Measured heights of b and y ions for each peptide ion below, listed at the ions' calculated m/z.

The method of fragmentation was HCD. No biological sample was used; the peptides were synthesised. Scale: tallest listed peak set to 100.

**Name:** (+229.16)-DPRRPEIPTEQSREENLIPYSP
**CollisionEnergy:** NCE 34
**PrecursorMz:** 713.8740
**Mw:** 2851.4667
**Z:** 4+
#Ion m/z	Intensity (%)	ion
116.071	69	y(1)
203.103	58	y(2)
345.197	100	b(1)
366.166	3	y(3)
377.730	4	b(4) 2+
463.219	17	y(4)
490.777	9	b(6) 2+
547.319	4	b(7) 2+
641.008	2	b(14) 3+
684.022	6	b(15) 3+
710.891	2	b(10) 2+
722.036	40	b(16) 3+
759.731	64	b(17) 3+
797.426	57	b(18) 3+
829.777	7	b(19) 3+
836.766	1	y(21) 3+
884.131	8	b(20) 3+
913.142	1	b(21) 3+
1082.551	3	b(16) 2+
1139.093	5	b(17) 2+
1195.635	2	b(18) 2+
//

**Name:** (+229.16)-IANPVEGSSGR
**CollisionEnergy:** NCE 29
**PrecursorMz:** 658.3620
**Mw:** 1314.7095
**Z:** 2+
#Ion m/z	Intensity (%)	ion
175.119	18	y(1)
343.254	74	b(1)
414.291	41	b(2)
463.226	70	y(5)
528.334	80	b(3)
592.269	4	y(6)
625.387	4	b(4)
724.456	28	b(5)
788.390	64	y(8)
853.498	65	b(6)
902.433	38	y(9)
910.520	16	b(7)
973.470	100	y(10)
997.552	10	b(8)
1084.584	8	b(9)
1141.605	12	b(10)
//

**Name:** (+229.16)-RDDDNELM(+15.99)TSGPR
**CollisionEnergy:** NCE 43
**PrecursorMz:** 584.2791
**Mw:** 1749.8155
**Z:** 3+
#Ion m/z	Intensity (%)	ion
175.119	9	y(1)
193.639	4	b(1) 2+
251.153	19	b(2) 2+
272.172	7	y(2)
308.666	77	b(3) 2+
329.193	13	y(3)
366.180	100	b(4) 2+
386.271	2	b(1)
416.225	27	y(4)
423.201	25	b(5) 2+
487.722	50	b(6) 2+
501.298	1	b(2)
517.273	21	y(5)
544.265	14	b(7) 2+
616.325	2	b(3)
617.782	1	b(8) 2+
664.308	2	y(6)
731.352	4	b(4)
845.395	3	b(5)
974.438	4	b(6)
//

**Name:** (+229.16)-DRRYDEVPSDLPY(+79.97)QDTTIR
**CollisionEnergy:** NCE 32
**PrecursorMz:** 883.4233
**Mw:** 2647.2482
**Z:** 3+
#Ion m/z	Intensity (%)	ion
175.119	15	y(1)
288.203	2	y(2)
329.203	3	b(3) 2+
345.197	18	b(1)
389.251	2	y(3)
410.735	2	b(4) 2+
468.248	44	b(5) 2+
490.298	29	y(4)
532.770	32	b(6) 2+
537.237	5	y(8) 2+
582.304	26	b(7) 2+
593.779	1	y(9) 2+
605.325	2	y(5)
630.830	2	b(8) 2+
674.346	2	b(9) 2+
731.860	100	b(10) 2+
733.384	5	y(6)
743.335	2	y(12) 2+
788.402	20	b(11) 2+
836.928	1	b(12) 2+
935.490	2	b(5)
958.443	1	b(13) 2+
1022.472	2	b(14) 2+
1073.466	21	y(8)
1074.486	11	y(17) 2+
1079.986	7	b(15) 2+
1152.536	5	y(18) 2+
1186.550	28	y(9)
1301.577	2	y(10)
1388.609	2	y(11)
1462.712	1	b(10)
1485.662	9	y(12)
1584.731	2	y(13)
1713.773	1	y(14)
//

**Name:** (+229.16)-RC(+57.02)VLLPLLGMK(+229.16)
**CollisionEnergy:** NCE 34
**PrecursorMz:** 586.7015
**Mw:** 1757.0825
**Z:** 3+
#Ion m/z	Intensity (%)	ion
254.162	1	y(2) 2+
273.655	1	b(2) 2+
323.189	3	b(3) 2+
339.215	3	y(4) 2+
376.276	22	y(1)
379.731	25	b(4) 2+
386.271	1	b(1)
436.273	56	b(5) 2+
444.283	23	y(6) 2+
484.799	52	b(6) 2+
500.825	2	y(7) 2+
507.316	16	y(2)
541.341	77	b(7) 2+
564.338	100	y(3)
597.883	47	b(8) 2+
626.394	19	b(9) 2+
677.422	46	y(4)
691.914	2	b(10) 2+
758.454	9	b(4)
790.506	10	y(5)
871.539	24	b(5)
887.559	22	y(6)
1000.643	1	y(7)
1081.675	7	b(7)
//

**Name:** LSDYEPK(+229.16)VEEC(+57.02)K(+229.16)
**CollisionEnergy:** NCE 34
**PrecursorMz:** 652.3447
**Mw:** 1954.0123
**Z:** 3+
#Ion m/z	Intensity (%)	ion
201.123	5	b(2)
316.150	10	b(3)
376.276	10	y(1)
536.306	12	y(2)
625.863	2	y(6) 2+
665.349	15	y(3)
674.389	100	y(7) 2+
738.910	12	y(8) 2+
794.392	12	y(4)
820.442	7	y(9) 2+
877.955	12	y(10) 2+
893.460	5	y(5)
921.471	10	y(11) 2+
//

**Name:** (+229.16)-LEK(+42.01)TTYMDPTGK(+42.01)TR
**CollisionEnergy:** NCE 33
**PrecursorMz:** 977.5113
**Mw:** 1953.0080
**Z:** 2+
#Ion m/z	Intensity (%)	ion
175.119	8	y(1)
276.167	2	y(2)
343.254	14	b(1)
472.297	15	b(2)
503.294	2	y(4)
642.402	11	b(3)
701.394	100	y(6)
743.450	6	b(4)
816.421	2	y(7)
844.498	4	b(5)
947.461	2	y(8)
1007.561	3	b(6)
1110.525	2	y(9)
1138.602	2	b(7)
1211.573	2	y(10)
1253.629	19	b(8)
1312.620	2	y(11)
1482.726	1	y(12)
//

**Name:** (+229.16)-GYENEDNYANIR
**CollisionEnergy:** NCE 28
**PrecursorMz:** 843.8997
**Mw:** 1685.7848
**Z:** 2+
#Ion m/z	Intensity (%)	ion
175.119	37	y(1)
287.192	14	b(1)
288.203	7	y(2)
402.246	6	y(3)
450.255	18	b(2)
473.283	7	y(4)
579.298	32	b(3)
636.346	7	y(5)
693.341	10	b(4)
750.389	100	y(6)
822.383	21	b(5)
865.416	21	y(7)
937.410	84	b(6)
994.459	3	y(8)
1051.453	20	b(7)
1108.502	15	y(9)
1214.516	10	b(8)
1237.544	7	y(10)
1285.553	7	b(9)
1399.596	13	b(10)
1400.608	7	y(11)
1512.680	9	b(11)
//

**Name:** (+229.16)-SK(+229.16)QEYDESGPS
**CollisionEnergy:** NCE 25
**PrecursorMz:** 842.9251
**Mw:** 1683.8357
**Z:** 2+
#Ion m/z	Intensity (%)	ion
203.103	23	y(2)
260.124	6	y(3)
317.202	2	b(1)
347.156	6	y(4)
476.199	4	y(5)
547.816	10	b(5) 2+
591.226	3	y(6)
605.329	100	b(6) 2+
669.851	56	b(7) 2+
674.460	2	b(2)
713.367	78	b(8) 2+
741.877	97	b(9) 2+
754.289	3	y(7)
790.404	22	b(10) 2+
802.519	2	b(3)
931.561	7	b(4)
1094.625	4	b(5)
1209.652	6	b(6)
1338.694	6	b(7)
1425.726	4	b(8)
1482.748	9	b(9)
//